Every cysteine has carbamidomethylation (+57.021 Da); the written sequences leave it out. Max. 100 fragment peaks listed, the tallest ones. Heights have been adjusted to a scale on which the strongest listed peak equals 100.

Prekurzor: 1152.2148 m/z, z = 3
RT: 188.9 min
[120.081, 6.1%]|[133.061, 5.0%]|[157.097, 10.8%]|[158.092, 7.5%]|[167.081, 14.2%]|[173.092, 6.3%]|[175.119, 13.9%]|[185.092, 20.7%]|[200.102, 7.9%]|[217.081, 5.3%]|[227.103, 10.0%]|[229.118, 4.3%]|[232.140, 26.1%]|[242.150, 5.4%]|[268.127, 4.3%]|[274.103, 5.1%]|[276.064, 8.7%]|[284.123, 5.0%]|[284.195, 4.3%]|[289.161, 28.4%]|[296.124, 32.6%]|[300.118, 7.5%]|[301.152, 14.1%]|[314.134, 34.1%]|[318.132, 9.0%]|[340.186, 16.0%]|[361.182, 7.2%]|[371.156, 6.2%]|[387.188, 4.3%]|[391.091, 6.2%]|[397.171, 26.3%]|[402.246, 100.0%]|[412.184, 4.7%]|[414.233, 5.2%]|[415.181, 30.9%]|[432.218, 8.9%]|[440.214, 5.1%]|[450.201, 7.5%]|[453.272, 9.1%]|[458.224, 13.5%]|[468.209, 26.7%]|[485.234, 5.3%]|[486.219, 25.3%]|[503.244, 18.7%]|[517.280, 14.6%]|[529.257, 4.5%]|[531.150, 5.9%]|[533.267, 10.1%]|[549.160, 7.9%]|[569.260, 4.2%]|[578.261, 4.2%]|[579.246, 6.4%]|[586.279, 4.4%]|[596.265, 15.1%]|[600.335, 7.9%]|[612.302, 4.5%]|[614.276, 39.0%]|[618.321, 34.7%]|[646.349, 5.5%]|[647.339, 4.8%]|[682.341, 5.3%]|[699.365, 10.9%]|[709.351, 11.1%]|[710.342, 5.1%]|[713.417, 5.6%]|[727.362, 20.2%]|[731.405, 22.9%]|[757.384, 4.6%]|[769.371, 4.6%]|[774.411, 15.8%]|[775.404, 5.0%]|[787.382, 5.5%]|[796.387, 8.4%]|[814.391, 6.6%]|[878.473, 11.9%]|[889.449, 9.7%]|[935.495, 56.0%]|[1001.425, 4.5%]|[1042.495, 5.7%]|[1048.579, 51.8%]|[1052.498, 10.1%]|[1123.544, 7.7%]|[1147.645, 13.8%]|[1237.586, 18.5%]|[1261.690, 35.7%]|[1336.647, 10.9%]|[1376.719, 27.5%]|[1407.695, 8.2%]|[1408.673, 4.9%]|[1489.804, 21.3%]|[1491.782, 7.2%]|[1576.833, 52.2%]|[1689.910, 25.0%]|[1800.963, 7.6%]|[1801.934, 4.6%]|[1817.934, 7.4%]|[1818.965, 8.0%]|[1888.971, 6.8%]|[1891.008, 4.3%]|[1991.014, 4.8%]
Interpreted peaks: 175.119 = y1+; 232.140 = y2+; 361.182 = y3+; 432.218 = y4+; 533.267 = y5+; 646.349 = y6+; 774.411 = y7+; 1052.498 = y9+; 1123.544 = y10+; 1237.586 = y11+; 1336.647 = y12+; 1407.695 = y13+; 276.064 = b2+; 391.091 = b3+; 549.160 = b5+; 1001.425 = b9+; 158.092 = y1-NH3+; 757.384 = y7-NH3+; 531.150 = b5-H2O+; 120.081 = immonium F
Peptide matches:
#1 DCDGTPELIFIATGSEVELAVNAYDQLTAEGR | firm, 99%
Chemical formula: C148H232N38O55S
Monoisotopic mass: 3453.6246 Da
Intensity explained: 14%
Bonds covered: 16 of 31
Measured neutral mass: 3453.623 Da

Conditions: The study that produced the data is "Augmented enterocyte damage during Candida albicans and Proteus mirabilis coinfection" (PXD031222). The study's record names Candida albicans and Proteus mirabilis HI4320. Enzyme used for proteolysis: trypsin. Spectra were acquired on Q Exactive HF.